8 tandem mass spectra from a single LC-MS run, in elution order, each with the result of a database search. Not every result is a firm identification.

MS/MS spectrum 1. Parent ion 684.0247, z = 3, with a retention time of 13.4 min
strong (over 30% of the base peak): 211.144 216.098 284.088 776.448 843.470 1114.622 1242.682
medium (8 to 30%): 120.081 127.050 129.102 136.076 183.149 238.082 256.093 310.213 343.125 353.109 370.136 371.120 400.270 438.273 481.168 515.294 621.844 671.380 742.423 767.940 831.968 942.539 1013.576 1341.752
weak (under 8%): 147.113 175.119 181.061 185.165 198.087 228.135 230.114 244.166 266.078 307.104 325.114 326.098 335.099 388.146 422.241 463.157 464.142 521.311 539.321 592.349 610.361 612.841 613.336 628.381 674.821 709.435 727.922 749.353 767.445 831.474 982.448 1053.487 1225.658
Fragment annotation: 147.113 = y1; 244.166 = y2; 400.270 = y3; 515.294 = y4; 628.381 = y5; 742.423 = y6; 843.470 = y7; 422.241 = y7++; 942.539 = y8; 1013.576 = y9; 1114.622 = y10; 1242.682 = y11; 621.844 = y11++; 1341.752 = y12; 671.380 = y12++; 727.922 = y13++; 776.448 = y14++; 284.088 = b3; 371.120 = b4; 129.102 = y1-H2O; 1225.658 = y11-NH3; 612.841 = y11-H2O++; 613.336 = y11-NH3++; 767.445 = y14-H2O++; 767.940 = y14-NH3++; 831.474 = y15-H2O++; 831.968 = y15-NH3++; 266.078 = b3-H2O; 353.109 = b4-H2O; 481.168 = b5-H2O; 127.050 = a2; 256.093 = a3; 343.125 = a4; 183.149 = int PL-CO; 198.087 = int SQ-H2O; 211.144 = int PL; 216.098 = int SQ; 228.135 = int VQ; 230.114 = int QT; 310.213 = int PLV; 438.273 = int QPLV; 539.321 = int PLVQT; 610.361 = int PLVQTA
Proposed peptide: N[Ammonia-loss]GESQPLVQTAVTNIDRPK
Estimated confidence: moderate
Alternatives: NGESQ[Ammonia-loss]PLVQTAVTNIDRPK, very weak
Same sequence; the site is what is uncertain.
Precursor neutral mass: 2049.052 Da

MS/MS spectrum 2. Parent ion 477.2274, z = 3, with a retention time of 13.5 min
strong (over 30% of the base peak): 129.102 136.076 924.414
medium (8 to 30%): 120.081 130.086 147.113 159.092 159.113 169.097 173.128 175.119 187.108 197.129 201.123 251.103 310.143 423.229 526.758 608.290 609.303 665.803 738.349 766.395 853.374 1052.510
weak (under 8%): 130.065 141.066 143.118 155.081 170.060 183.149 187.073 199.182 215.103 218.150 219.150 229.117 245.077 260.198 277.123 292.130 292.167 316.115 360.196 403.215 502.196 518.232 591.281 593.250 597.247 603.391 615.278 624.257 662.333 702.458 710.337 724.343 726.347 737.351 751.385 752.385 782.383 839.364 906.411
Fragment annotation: 147.113 = y1; 310.143 = y2; 423.229 = y3; 609.303 = y4; 738.349 = y5; 853.374 = y6; 924.414 = y7; 1052.510 = y8; 526.758 = y8++; 608.290 = y9++; 665.803 = y10++; 215.103 = b2; 129.102 = y1-H2O; 130.086 = y1-NH3; 292.130 = y2-H2O; 906.411 = y7-H2O; 187.108 = a2; 187.073 = int AD; 245.077 = int DE; 277.123 = int LM[Dioxidation]; 292.167 = int YK; 316.115 = int ADE; 502.196 = int ADEW; 136.076 = immonium Y; 159.092 = immonium W
Proposed peptide: VDYKADEWLM[Dioxidation]K
Estimated confidence: strong
Chemical formula: C64H96N14O21S
Calculated mass: 1428.6595 Da
Precursor error: +0.6 ppm
Share of listed intensity explained: 62%
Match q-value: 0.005
Precursor neutral mass: 1428.660 Da

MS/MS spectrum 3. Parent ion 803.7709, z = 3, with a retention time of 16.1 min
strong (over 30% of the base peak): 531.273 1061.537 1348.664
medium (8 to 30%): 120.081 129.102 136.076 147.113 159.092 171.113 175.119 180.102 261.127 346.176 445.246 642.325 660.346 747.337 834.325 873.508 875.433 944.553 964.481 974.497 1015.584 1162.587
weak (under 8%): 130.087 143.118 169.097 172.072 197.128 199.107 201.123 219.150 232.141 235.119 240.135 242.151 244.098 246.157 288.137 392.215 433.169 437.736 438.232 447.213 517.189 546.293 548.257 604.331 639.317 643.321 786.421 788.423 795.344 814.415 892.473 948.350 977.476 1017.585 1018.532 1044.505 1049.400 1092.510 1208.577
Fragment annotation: 147.113 = y1; 392.215 = y4; 873.508 = y9; 944.553 = y10; 1015.584 = y11; 892.473 = b9; 129.102 = y1-H2O; 130.087 = y1-NH3; 437.736 = b9-H2O++; 438.232 = b9-NH3++; 639.317 = b13-NH3++
Proposed peptide: QMKPPAPAAISDSVAAPASLLSTGK via the M+1 peak
Estimated confidence: strong
Chemical formula: C105H178N28O34S
Calculated mass: 2407.2781 Da
Share of listed intensity explained: 16%
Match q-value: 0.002
Precursor neutral mass: 2408.291 Da (M+1 peak)

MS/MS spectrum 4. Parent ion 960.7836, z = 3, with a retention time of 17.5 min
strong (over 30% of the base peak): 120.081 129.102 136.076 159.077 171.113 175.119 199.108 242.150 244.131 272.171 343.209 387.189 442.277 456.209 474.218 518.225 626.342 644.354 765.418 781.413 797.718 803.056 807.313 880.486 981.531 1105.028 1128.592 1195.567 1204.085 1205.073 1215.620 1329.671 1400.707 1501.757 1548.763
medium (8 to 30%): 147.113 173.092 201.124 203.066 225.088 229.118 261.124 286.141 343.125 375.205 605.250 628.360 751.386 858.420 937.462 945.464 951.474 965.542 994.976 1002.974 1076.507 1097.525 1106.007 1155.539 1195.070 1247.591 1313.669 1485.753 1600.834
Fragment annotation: 175.119 = y1; 272.171 = y2; 343.209 = y3; 442.277 = y4; 644.354 = y5; 781.413 = y6; 880.486 = y7; 981.531 = y8; 1128.592 = y9; 1215.620 = y10; 1329.671 = y11; 1400.707 = y12; 1501.757 = y13; 751.386 = y13++; 1600.834 = y14; 858.420 = y15++; 945.464 = y17++; 1002.974 = y18++; 1076.507 = y19++; 1105.028 = y20++; 1155.539 = y21++; 1204.085 = y22++; 1247.591 = y23++; 159.077 = b2; 387.189 = b4; 474.218 = b5; 1195.070 = y22-H2O++; 1195.567 = y22-NH3++; 456.209 = b5-H2O; 171.113 = int GL; 173.092 = int TA; 199.108 = int PT; 201.124 = int VT; 203.066 = int DS; 229.118 = int LD; 286.141 = int GLD; 518.225 = int PTGFD; 120.081 = immonium F
Proposed peptide: TGLDSPTGFDSSDVTANSFTVHW[Oxidation]VAPR
Estimated confidence: moderate
Alternatives: TGLDSPTGFDSSDVTANSFTVH[Oxidation]WVAPR, very weak
Same sequence; the site is what is uncertain.
Precursor neutral mass: 2879.329 Da

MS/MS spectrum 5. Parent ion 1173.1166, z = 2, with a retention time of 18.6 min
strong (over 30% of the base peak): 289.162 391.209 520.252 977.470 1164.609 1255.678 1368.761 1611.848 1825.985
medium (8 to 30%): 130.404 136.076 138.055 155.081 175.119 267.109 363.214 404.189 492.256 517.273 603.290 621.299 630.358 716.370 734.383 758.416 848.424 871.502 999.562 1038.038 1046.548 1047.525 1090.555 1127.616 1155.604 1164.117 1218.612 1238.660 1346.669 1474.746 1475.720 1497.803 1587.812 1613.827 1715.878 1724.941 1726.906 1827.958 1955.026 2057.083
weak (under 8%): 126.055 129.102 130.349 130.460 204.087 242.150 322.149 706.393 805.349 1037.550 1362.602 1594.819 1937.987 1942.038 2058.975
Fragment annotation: 175.119 = y1; 289.162 = y2; 404.189 = y3; 517.273 = y4; 630.358 = y5; 758.416 = y6; 871.502 = y7; 999.562 = y8; 1127.616 = y9; 1255.678 = y10; 1368.761 = y11; 1497.803 = y12; 1611.848 = y13; 1724.941 = y14; 1825.985 = y15; 1955.026 = y16; 1046.548 = y17++; 155.081 = b2; 391.209 = b4; 520.252 = b5; 621.299 = b6; 734.383 = b7; 848.424 = b8; 977.470 = b9; 1090.555 = b10; 1218.612 = b11; 1346.669 = b12; 1587.812 = b14; 1715.878 = b15; 1942.038 = b17; 2057.083 = b18; 1238.660 = y10-NH3; 1594.819 = y13-NH3; 1937.987 = y16-NH3; 1038.038 = y17-NH3++; 603.290 = b6-H2O; 716.370 = b7-H2O; 363.214 = a4; 492.256 = a5; 706.393 = a7; 1164.117 = p-H2O++; 1164.609 = p-NH3++; 242.150 = int IQ; 267.109 = int HE
Proposed peptide: PGVHETLNEIQQQLQLLDNR
Estimated confidence: very strong
Chemical formula: C100H165N31O34
Calculated mass: 2344.2135 Da
Precursor error: +2.2 ppm
Share of listed intensity explained: 85%
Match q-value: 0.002
Precursor neutral mass: 2344.219 Da

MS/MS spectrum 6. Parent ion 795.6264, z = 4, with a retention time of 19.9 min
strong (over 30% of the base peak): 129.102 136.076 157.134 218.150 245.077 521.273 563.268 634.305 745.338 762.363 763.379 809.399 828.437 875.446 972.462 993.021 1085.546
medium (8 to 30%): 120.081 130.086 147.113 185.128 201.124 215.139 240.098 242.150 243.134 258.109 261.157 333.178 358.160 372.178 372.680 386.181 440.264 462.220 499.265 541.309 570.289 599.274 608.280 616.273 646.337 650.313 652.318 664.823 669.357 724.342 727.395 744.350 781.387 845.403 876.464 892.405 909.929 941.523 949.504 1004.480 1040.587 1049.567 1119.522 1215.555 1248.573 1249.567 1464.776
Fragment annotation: 147.113 = y1; 218.150 = y2; 333.178 = y3; 462.220 = y4; 563.268 = y5; 634.305 = y6; 762.363 = y7; 875.446 = y8; 1119.522 = y10; 185.128 = b2; 570.289 = b5; 669.357 = b6; 724.342 = b12++; 845.403 = b14++; 909.929 = b15++; 129.102 = y1-H2O; 130.086 = y1-NH3; 201.124 = y2-NH3; 744.350 = y7-H2O; 745.338 = y7-NH3; 372.680 = y7-H2O++; 616.273 = y11-NH3++; 972.462 = y17-H2O++; 157.134 = a2; 215.139 = int LE-CO; 240.098 = int EQ-H2O; 242.150 = int QL; 243.134 = int LE; 245.077 = int ED; 258.109 = int EQ; 358.160 = int VEE; 372.178 = int LEE
Proposed peptide: ALEQQVEEM[Dioxidation]KTQLEELEDELQATEDAK
Estimated confidence: moderate
Precursor neutral mass: 3178.476 Da

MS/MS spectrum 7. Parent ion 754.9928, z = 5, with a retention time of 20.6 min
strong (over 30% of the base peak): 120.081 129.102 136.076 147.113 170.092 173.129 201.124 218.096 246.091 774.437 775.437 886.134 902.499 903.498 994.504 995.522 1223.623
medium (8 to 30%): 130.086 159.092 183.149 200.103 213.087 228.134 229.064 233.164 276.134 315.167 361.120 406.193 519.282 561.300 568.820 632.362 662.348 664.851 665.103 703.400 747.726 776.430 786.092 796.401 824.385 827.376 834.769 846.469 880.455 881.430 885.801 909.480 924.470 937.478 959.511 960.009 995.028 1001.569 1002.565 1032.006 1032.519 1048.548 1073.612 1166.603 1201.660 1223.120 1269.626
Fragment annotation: 147.113 = y1; 568.820 = y10++; 747.726 = y20+++; 937.478 = b7; 994.504 = b8; 1269.626 = b10; 129.102 = y1-H2O; 130.086 = y1-NH3; 959.511 = y17-H2O++; 960.009 = y17-NH3++; 909.480 = a7; 120.081 = immonium F; 136.076 = immonium Y
Proposed peptide: YDREFLLGFQFIFASM[Oxidation]QKPEGLPHITDVVLDK via the M+1 peak
Estimated confidence: weak
Alternatives: YDREFLLGFQFIFASMQKP[Oxidation]EGLPHITDVVLDK via the M+1 peak, very weak
Same sequence; the site is what is uncertain.
Precursor neutral mass: 3769.928 Da (M+1 peak)

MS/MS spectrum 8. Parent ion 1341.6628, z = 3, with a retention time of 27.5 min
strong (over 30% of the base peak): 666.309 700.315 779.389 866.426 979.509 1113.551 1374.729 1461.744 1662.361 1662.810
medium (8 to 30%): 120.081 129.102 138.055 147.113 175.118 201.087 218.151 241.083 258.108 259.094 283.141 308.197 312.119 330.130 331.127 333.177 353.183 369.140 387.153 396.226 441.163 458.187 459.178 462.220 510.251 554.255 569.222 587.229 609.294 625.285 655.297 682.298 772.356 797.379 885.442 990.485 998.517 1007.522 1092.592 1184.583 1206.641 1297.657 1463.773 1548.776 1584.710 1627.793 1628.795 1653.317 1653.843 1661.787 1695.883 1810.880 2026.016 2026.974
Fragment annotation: 147.113 = y1; 218.151 = y2; 333.177 = y3; 462.220 = y4; 609.294 = y5; 666.309 = y6; 779.389 = y7; 866.426 = y8; 979.509 = y9; 1092.592 = y10; 1206.641 = y11; 1374.729 = y13; 1461.744 = y14; 1548.776 = y15; 1695.883 = y16; 1810.880 = y17; 201.087 = b2; 330.130 = b3; 459.178 = b4; 587.229 = b5; 700.315 = b6; 797.379 = b7; 1007.522 = b9; 129.102 = y1-H2O; 1653.317 = y31-NH3++; 312.119 = b3-H2O; 441.163 = b4-H2O; 569.222 = b5-H2O; 682.298 = b6-H2O; 990.485 = b9-NH3; 241.083 = int EE-H2O; 258.108 = int EQ; 259.094 = int EE; 283.141 = int PAN; 308.197 = int LPP; 331.127 = int SQD; 369.140 = int EEQ-H2O; 387.153 = int EEQ; 396.226 = int PANI; 458.187 = int AEEQ; 625.285 = int PPLSDD; 120.081 = immonium F
Proposed peptide: EAEEQLPPLSDDFLLDALSQDFSSPANILSLGFEDAK via the M+1 peak
Estimated confidence: strong
Chemical formula: C179H273N41O64
Calculated mass: 4020.9368 Da
Share of listed intensity explained: 72%
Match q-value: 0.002
Precursor neutral mass: 4021.967 Da (M+1 peak)

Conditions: Single run from the rat cardiomyoblast cell line H9c2, labelled GA. Conditions of this sample: strain: H9c2. Digestion was done with trypsin. Fragmentation type: HCD.